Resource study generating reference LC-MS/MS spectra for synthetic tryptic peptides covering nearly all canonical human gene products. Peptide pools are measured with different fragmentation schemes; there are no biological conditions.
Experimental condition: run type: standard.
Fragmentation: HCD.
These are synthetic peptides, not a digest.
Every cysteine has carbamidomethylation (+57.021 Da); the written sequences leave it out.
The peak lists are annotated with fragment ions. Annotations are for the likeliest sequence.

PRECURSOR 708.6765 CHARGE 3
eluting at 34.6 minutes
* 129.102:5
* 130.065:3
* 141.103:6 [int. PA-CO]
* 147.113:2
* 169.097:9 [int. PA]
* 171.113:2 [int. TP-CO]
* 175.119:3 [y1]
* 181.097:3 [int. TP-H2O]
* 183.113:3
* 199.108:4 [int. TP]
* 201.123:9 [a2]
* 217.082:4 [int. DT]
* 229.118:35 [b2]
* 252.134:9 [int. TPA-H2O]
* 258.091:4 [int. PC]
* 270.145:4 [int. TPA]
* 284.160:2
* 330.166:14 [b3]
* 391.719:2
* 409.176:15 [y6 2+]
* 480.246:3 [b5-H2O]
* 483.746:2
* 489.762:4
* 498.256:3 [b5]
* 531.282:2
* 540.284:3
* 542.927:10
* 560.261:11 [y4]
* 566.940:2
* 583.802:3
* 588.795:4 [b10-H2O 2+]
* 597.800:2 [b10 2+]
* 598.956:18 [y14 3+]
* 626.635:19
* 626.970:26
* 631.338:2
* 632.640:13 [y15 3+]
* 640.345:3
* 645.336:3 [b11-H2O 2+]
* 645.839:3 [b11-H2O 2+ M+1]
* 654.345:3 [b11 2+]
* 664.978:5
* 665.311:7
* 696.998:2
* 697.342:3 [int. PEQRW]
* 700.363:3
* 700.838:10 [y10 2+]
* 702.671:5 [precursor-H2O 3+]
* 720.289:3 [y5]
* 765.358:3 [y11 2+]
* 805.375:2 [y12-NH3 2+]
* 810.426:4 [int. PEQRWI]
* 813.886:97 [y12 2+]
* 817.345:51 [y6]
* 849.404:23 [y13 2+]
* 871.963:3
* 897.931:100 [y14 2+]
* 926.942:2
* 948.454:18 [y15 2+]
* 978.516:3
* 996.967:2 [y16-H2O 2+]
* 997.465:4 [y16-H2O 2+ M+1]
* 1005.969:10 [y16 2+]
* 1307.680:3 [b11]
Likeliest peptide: LDTPAPEQRWIPCPQCR
Certainty: 99%
Other candidates: n/a
Modifications: only the fixed ones
Elemental formula: C91H142N28O27S2
Share of listed intensity explained: 81%
Bonds covered: 12 of 16